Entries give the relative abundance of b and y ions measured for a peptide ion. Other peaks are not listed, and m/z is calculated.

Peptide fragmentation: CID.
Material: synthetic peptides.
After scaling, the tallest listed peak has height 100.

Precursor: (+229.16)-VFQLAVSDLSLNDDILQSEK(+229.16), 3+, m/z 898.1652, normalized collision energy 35
  329.2386 = 11 b1
  360.7081 = 3 y4++
  376.2757 = 70 y1
  417.2502 = 1 y5++
  473.7922 = 6 y6++
  476.3070 = 11 b2
  505.3183 = 53 y2
  531.3057 = 2 y7++
  588.8191 = 2 y8++
  592.3503 = 100 y3
  604.3656 = 15 b3
  702.3826 = 31 y10++
  717.4497 = 27 b4
  720.4089 = 82 y4
  745.8986 = 12 y11++
  788.4868 = 47 b5
  802.4407 = 7 y12++
  833.4930 = 87 y5
  859.9541 = 17 y13++
  887.5552 = 81 b6
  946.5771 = 9 y6
  953.0043 = 10 y15++
  974.5872 = 22 b7
  988.5229 = 23 y16++
  1045.0649 = 3 y17++
  1061.6040 = 15 y7
  1089.6141 = 20 b8
  1109.0942 = 6 y18++
  1176.6310 = 15 y8
  1202.6982 = 68 b9
  1289.7302 = 19 b10
  1290.6738 = 34 y9
  1402.8143 = 22 b11
  1403.7579 = 16 y10
  1490.7899 = 5 y11
  1516.8573 = 1 b12
  1746.9111 = 2 b14
  1859.9952 = 3 b15
  1976.0386 = 2 y16

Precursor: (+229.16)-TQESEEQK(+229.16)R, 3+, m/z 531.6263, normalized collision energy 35
  175.1190 = 16 y1
  266.6920 = 3 y2++
  331.2179 = 51 b1
  395.2426 = 100 y4++
  459.2765 = 26 b2
  503.2800 = 90 y6++
  567.8013 = 9 y7++
  588.3190 = 61 b3
  631.8306 = 25 y8++
  660.4354 = 5 y3
  675.3511 = 12 b4
  709.8800 = 47 b8++
  789.4780 = 3 y4
  804.3937 = 43 b5
  933.4363 = 21 b6
  1005.5526 = 1 y6
  1061.4949 = 3 b7

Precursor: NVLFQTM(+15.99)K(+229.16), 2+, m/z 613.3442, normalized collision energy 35
  214.1186 = 11 b2
  327.2027 = 42 b3
  376.2757 = 32 y1
  450.2466 = 23 y5++
  474.2711 = 23 b4
  506.7886 = 100 y6++
  523.3112 = 29 y2
  556.3228 = 7 y7++
  602.3297 = 12 b5
  624.3588 = 48 y3
  703.3774 = 12 b6
  752.4174 = 52 y4
  850.4128 = 8 b7
  899.4858 = 68 y5
  1012.5699 = 18 y6

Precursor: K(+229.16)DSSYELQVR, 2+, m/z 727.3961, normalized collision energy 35
  274.1874 = 2 y2
  402.2459 = 3 y3
  405.7134 = 1 b5++
  447.7376 = 1 y7++
  470.2347 = 7 b6++
  473.2921 = 90 b2
  515.3300 = 59 y4
  526.7767 = 9 b7++
  548.7671 = 3 y9++
  560.3242 = 4 b3
  590.8060 = 5 b8++
  640.3402 = 5 b9++
  644.3726 = 6 y5
  647.3562 = 10 b4
  807.4359 = 5 y6
  810.4195 = 11 b5
  894.4680 = 4 y7
  939.4621 = 61 b6
  981.5000 = 100 y8
  1052.5461 = 20 b7
  1096.5270 = 2 y9
  1180.6047 = 17 b8
  1279.6731 = 20 b9

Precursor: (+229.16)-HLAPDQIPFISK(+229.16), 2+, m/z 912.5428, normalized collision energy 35
  367.2291 = 31 b1
  376.2757 = 8 y1
  446.2479 = 1 b6++
  463.3078 = 17 y2
  480.3132 = 44 b2
  551.3503 = 73 b3
  576.3918 = 9 y3
  637.3713 = 1 y9++
  723.4603 = 4 y4
  763.4300 = 50 b5
  820.5130 = 100 y5
  891.4886 = 18 b6
  933.5970 = 9 y6
  1004.5726 = 41 b7
  1061.6556 = 38 y7
  1176.6826 = 4 y8
  1248.6938 = 4 b9
  1273.7354 = 94 y9
  1344.7725 = 38 y10
  1361.7778 = 9 b10
  1448.8099 = 3 b11
  1457.8566 = 19 y11

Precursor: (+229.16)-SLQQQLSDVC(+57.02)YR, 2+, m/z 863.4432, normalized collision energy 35
  317.2022 = 10 b1
  338.1823 = 4 y2
  400.1738 = 2 y6++
  430.2863 = 13 b2
  498.2129 = 9 y3
  558.3448 = 15 b3
  597.2814 = 100 y4
  686.4034 = 14 b4
  705.3457 = 2 y11++
  712.3083 = 10 y5
  799.3403 = 62 y6
  814.4620 = 36 b5
  912.4244 = 16 y7
  927.5461 = 18 b6
  1014.5781 = 8 b7
  1040.4829 = 11 y8
  1129.6051 = 96 b8
  1168.5415 = 12 y9
  1228.6735 = 15 b9
  1296.6001 = 10 y10
  1388.7041 = 6 b10
  1409.6842 = 12 y11
  1551.7675 = 8 b11

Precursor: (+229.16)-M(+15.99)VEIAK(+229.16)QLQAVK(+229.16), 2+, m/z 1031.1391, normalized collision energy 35
  376.2757 = 98 y1
  377.2056 = 23 b1
  458.2949 = 2 y6++
  475.3441 = 32 y2
  476.2740 = 12 b2
  546.3813 = 45 y3
  605.3166 = 17 b3
  636.9238 = 7 y7++
  637.8808 = 5 b7++
  672.4424 = 11 y8++
  674.4398 = 41 y4
  694.4228 = 7 b8++
  718.4007 = 12 b4
  728.9844 = 27 y9++
  758.4521 = 16 b9++
  787.5239 = 36 y5
  789.4378 = 14 b5
  793.5057 = 27 y10++
  793.9706 = 44 b10++
  843.0399 = 24 y11++
  843.5049 = 100 b11++
  915.5825 = 37 y6
  1146.6957 = 23 b6
  1272.8403 = 35 y7
  1274.7543 = 17 b7
  1343.8774 = 39 y8
  1387.8384 = 24 b8
  1456.9615 = 28 y9
  1515.8969 = 26 b9
  1586.0042 = 20 y10
  1586.9340 = 31 b10
  1685.0725 = 30 y11
  1686.0024 = 95 b11

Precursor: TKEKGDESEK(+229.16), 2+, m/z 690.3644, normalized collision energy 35
  230.1499 = 40 b2
  330.1716 = 3 b6++
  359.1925 = 5 b3
  376.2757 = 100 y1
  418.7136 = 1 y5++
  438.2089 = 1 b8++
  447.2243 = 3 y6++
  487.2875 = 87 b4
  505.3183 = 35 y2
  511.2718 = 3 y7++
  544.3090 = 4 b5
  575.7931 = 15 y8++
  592.3503 = 2 y3
  639.8406 = 6 y9++
  659.3359 = 24 b6
  721.3929 = 6 y4
  788.3785 = 3 b7
  875.4105 = 15 b8
  893.4413 = 61 y6
  1004.4531 = 36 b9
  1021.5363 = 16 y7
  1150.5789 = 36 y8

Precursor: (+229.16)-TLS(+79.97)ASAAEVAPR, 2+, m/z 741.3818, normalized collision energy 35
  272.1717 = 4 y2
  331.2179 = 4 b1
  343.2088 = 7 y3
  400.7167 = 2 y8++
  442.2773 = 18 y4
  444.3019 = 6 b2
  519.7344 = 4 y10++
  571.3198 = 6 y5
  576.2764 = 1 y11++
  611.3003 = 2 b3
  642.3569 = 9 y6
  682.3374 = 7 b4
  713.3940 = 100 y7
  769.3694 = 2 b5
  800.4261 = 11 y8
  840.4066 = 4 b6
  871.4632 = 28 y9
  911.4437 = 4 b7
  1038.4615 = 4 y10
  1040.4863 = 8 b8
  1139.5547 = 7 b9
  1151.5457 = 1 y11
  1210.5918 = 6 b10
  1307.6445 = 3 b11

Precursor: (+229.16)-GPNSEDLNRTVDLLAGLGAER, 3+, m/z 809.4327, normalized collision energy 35
  287.1917 = 3 b1
  384.2444 = 1 b2
  432.2201 = 3 y4
  498.2874 = 3 b3
  545.3042 = 2 y5
  557.3168 = 2 y11++
  585.3194 = 7 b4
  602.3256 = 9 y6
  606.8121 = 7 b9++
  607.8406 = 4 y12++
  657.3360 = 3 b10++
  673.3628 = 12 y7
  685.8912 = 6 y13++
  706.8702 = 4 b11++
  714.3620 = 11 b5
  742.9126 = 4 y14++
  764.3837 = 100 b12++
  786.4468 = 9 y8
  799.4547 = 45 y15++
  820.9257 = 9 b13++
  829.3889 = 58 b6
  856.9681 = 19 y16++
  877.4677 = 8 b14++
  899.5309 = 99 y9
  912.9863 = 7 b15++
  921.4894 = 2 y17++
  941.4970 = 22 b16++
  942.4730 = 8 b7
  965.0054 = 3 y18++
  998.0391 = 7 b17++
  1014.5579 = 11 y10
  1026.5498 = 9 b18++
  1056.5159 = 4 b8
  1062.0684 = 6 b19++
  1070.5532 = 6 y20++
  1113.6262 = 6 y11
  1126.5896 = 17 b20++
  1214.6740 = 9 y12
  1370.7750 = 3 y13

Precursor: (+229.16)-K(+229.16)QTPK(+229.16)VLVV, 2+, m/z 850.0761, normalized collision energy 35
  587.4281 = 7 b1
  635.9261 = 20 b5++
  685.4603 = 45 b6++
  715.4867 = 5 b2
  742.0024 = 100 b7++
  786.5651 = 26 y5
  791.5366 = 93 b8++
  816.5344 = 7 b3
  883.6178 = 9 y6
  984.6655 = 4 y7
  1112.7241 = 5 y8